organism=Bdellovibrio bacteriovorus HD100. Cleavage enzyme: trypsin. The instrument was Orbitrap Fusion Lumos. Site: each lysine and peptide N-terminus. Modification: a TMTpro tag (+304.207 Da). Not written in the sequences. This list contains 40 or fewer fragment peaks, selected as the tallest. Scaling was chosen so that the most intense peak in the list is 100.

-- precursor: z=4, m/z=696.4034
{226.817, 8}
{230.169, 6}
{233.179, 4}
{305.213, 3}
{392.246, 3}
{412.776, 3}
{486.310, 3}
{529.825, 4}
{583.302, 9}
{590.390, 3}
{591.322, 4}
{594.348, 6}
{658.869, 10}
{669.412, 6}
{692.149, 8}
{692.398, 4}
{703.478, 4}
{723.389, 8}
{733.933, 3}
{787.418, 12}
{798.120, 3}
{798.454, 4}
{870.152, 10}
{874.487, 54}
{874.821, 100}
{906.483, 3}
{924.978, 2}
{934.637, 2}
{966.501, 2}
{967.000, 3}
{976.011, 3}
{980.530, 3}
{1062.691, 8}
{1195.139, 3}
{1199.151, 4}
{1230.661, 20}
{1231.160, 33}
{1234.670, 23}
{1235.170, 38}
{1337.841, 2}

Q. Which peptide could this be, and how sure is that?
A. {"SKFSEEEQFGATIIKR": "99%"}

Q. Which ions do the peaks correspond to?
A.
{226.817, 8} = unassigned
{230.169, 6} = unassigned
{233.179, 4} = unassigned
{305.213, 3} = whole tag
{392.246, 3} = b1+
{412.776, 3} = b2++
{486.310, 3} = b3++
{529.825, 4} = b4++
{583.302, 9} = unassigned
{590.390, 3} = y2-NH3+
{591.322, 4} = unassigned
{594.348, 6} = b5++
{658.869, 10} = b6++
{669.412, 6} = y9++
{692.149, 8} = precursor-NH3++++
{692.398, 4} = precursor-NH3++++ isotope
{703.478, 4} = y3-NH3+
{723.389, 8} = b7++
{733.933, 3} = y10++
{787.418, 12} = b8++
{798.120, 3} = unassigned
{798.454, 4} = y11++
{870.152, 10} = unassigned
{874.487, 54} = unassigned
{874.821, 100} = unassigned
{906.483, 3} = y13++
{924.978, 2} = b11++
{934.637, 2} = y5+
{966.501, 2} = b12-H2O++
{967.000, 3} = b12-NH3++
{976.011, 3} = unassigned
{980.530, 3} = unassigned
{1062.691, 8} = y7+
{1195.139, 3} = unassigned
{1199.151, 4} = unassigned
{1230.661, 20} = unassigned
{1231.160, 33} = unassigned
{1234.670, 23} = unassigned
{1235.170, 38} = unassigned
{1337.841, 2} = unassigned